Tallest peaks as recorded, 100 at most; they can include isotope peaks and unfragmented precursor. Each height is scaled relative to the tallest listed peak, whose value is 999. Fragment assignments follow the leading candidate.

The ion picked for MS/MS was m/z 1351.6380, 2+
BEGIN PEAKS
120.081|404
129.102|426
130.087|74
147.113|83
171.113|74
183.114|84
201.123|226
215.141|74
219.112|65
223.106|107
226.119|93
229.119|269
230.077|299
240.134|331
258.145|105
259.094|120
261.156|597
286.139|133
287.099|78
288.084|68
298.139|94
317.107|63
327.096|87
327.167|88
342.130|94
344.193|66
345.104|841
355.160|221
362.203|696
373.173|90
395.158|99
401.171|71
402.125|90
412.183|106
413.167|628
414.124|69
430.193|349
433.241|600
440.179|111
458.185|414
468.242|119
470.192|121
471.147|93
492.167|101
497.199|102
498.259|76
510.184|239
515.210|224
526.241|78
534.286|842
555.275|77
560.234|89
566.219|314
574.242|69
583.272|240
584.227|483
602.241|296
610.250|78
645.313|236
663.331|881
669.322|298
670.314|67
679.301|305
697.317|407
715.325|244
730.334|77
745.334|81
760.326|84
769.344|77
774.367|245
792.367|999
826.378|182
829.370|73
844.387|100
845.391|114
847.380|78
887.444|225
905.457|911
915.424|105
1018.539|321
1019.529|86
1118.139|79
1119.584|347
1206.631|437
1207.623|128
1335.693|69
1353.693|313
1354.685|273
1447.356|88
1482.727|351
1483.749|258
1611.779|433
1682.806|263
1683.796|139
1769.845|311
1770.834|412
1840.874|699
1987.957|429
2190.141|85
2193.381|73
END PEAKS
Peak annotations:
ion	m/z
imm(F)	120.08
y1-H2O	129.10
y1-NH3	130.09
y1	147.11
int. LG	171.11
int. SL-H2O	183.11
int. SL	201.12
int. TL	215.14
int. FA	219.11
int. DL	229.12
b3	230.08
int. LGS-H2O	240.13
int. LGS	258.15
int. EE	259.09
y2	261.16
int. DLG	286.14
int. GDD	288.08
a4	317.11
b4-H2O	327.10
y3-H2O	344.19
b4	345.10
y3	362.20
int. DLGS	373.17
a5	430.19
y4	433.24
b5-H2O	440.18
b5	458.19
b6-H2O	497.20
b6	515.21
y5	534.29
a7	574.24
b7-H2O	584.23
b7	602.24
y6-H2O	645.31
y6	663.33
b8-H2O	697.32
b8	715.33
y7-H2O	774.37
y7	792.37
b9-H2O	844.39
y8-H2O	887.44
y8	905.46
b10-H2O	915.42
y9	1018.54
y10	1119.58
y11	1206.63
y12-H2O	1335.69
y12	1353.69
y12 iso1	1354.69
y13	1482.73
y14	1611.78
y15	1682.81
y15 iso1	1683.80
y16	1769.85
y16 iso1	1770.83
y17	1840.87
y18	1987.96
Candidate peptides:
1. GGDDLGSLFASAEEFSTLLEETATNK - 99%
Modified residues: none | Theoretical neutral mass: 2701.2607 Da | Mass error: +0.3 ppm | Intensity explained: 76% | Bond coverage: 23 of 25 | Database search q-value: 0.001 | Neutral mass: 2701.261 Da | Order taken from the database: G1-D3

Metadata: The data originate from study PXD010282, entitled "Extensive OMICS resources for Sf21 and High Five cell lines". Species in the dataset: Spodoptera frugiperda and Trichoplusia ni. The sample: strain: Sf21; material: cells; extract: tryptic peptides, high pH reversed-phase prefractionated; method: MaxQuant Andromeda peak list, HCD FTMS. Peptides were produced with trypsin as the protease. Where isotope peaks gave a fragment's charge, it was converted to its singly charged m/z.